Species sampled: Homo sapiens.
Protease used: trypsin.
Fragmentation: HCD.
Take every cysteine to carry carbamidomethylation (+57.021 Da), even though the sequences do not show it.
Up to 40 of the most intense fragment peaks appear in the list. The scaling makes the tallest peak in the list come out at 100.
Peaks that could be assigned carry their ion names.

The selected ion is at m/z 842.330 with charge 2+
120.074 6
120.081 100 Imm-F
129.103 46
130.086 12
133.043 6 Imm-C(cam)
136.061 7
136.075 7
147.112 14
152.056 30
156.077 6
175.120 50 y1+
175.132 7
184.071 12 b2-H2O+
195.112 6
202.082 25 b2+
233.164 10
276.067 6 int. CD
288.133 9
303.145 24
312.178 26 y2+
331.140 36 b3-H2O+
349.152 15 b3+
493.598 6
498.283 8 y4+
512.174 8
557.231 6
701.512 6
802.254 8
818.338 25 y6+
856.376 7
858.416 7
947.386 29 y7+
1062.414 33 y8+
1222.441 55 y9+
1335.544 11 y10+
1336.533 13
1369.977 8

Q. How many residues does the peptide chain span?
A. The peptide is 13 residues long.

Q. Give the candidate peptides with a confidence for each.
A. [Carbamyl]-GTFLCDECCSVHR
Est. probability: 0.90